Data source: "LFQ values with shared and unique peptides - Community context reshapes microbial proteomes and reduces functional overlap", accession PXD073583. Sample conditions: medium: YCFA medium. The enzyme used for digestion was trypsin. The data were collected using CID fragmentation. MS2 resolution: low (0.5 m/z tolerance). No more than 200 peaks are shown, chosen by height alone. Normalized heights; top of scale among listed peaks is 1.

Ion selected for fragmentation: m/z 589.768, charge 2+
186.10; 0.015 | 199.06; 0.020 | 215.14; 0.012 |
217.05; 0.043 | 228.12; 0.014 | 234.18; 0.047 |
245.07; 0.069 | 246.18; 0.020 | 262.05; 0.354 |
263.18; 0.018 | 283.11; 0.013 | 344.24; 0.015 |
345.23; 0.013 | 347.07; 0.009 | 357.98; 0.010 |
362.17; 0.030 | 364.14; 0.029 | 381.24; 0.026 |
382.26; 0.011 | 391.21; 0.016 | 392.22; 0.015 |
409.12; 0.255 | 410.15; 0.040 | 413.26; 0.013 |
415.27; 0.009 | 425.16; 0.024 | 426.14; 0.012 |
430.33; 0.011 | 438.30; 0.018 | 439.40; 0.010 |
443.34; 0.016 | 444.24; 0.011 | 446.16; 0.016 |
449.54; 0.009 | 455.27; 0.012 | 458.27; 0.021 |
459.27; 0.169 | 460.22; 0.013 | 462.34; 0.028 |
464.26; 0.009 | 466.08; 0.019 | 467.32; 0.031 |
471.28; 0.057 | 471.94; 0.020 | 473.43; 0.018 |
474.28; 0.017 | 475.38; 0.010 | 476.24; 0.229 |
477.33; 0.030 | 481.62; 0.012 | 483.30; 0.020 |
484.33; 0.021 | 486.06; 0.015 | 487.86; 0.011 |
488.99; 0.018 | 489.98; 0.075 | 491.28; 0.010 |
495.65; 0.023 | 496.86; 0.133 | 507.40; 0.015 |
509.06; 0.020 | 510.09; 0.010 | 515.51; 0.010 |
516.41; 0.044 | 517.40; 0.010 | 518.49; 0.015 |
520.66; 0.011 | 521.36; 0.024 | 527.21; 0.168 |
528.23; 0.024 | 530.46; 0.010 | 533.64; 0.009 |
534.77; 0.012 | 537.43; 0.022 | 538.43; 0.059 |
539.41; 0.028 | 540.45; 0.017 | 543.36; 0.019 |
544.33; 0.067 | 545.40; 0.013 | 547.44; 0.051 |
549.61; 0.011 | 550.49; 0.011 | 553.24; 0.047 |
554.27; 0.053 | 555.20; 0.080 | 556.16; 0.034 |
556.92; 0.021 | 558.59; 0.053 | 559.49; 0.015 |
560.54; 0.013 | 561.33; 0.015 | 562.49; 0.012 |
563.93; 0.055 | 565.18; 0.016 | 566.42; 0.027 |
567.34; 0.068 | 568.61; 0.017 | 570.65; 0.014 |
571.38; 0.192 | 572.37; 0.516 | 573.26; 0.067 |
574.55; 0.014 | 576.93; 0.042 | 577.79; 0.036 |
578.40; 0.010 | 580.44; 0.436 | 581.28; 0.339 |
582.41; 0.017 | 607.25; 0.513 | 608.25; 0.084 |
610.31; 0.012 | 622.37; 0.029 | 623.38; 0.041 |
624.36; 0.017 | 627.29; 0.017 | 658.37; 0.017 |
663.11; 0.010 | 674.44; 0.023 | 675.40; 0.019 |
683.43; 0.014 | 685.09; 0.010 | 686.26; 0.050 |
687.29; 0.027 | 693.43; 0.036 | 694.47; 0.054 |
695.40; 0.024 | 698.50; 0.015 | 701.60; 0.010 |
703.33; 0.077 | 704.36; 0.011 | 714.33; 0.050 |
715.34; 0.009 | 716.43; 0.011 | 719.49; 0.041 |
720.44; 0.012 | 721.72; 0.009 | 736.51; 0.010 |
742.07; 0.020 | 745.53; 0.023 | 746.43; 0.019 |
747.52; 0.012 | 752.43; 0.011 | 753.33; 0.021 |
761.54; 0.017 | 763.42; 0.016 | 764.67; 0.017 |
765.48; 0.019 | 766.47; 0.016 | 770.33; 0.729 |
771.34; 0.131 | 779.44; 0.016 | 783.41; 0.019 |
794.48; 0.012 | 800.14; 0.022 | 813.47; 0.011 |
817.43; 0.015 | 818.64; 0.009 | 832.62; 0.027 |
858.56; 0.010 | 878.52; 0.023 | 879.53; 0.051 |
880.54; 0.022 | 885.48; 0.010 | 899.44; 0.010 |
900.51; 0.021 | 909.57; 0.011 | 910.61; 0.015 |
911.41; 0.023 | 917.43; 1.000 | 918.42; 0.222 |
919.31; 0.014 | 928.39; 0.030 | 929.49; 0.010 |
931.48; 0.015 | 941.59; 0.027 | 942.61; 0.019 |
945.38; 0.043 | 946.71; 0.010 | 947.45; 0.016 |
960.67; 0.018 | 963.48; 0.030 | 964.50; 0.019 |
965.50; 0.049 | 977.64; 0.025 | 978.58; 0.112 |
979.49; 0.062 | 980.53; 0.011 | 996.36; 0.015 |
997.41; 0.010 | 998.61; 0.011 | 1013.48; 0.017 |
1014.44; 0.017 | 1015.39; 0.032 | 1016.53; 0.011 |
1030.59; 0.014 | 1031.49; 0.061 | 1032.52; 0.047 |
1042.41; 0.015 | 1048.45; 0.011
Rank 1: FNFYMNQSK
Chance of being right: 99%
PTMs: none | Formula: C54H75N13O15S | Explained intensity: 56% | Bond coverage: 7 of 8
Matched peaks: 245.07 = b2-NH3 | 262.05 = b2 | 362.17 = y3 | 381.24 = a3 | 409.12 = b3 | 410.15 = b3 iso1 | 458.27 = y4-H2O | 459.27 = y7^2 or y4-NH3 | 476.24 = y4 | 477.33 = y4 iso1 | 554.27 = b4-H2O | 555.20 = b4-NH3 | 556.16 = b4-NH3 iso1 | 572.37 = b4 | 573.26 = b4 iso1 | 580.44 = precursor-H2O^2 | 607.25 = y5 | 608.25 = y5 iso1 | 686.26 = b5-NH3 | 687.29 = b5-NH3 iso1 | 703.33 = b5 | 704.36 = b5 iso1 | 753.33 = y6-NH3 | 770.33 = y6 | 771.34 = y6 iso1 | 917.43 = y7 | 918.42 = y7 iso1 | 928.39 = b7-NH3 | 929.49 = b7-NH3 iso1 | 945.38 = b7 | 1015.39 = b8-NH3 | 1016.53 = b8-NH3 iso1 | 1031.49 = y8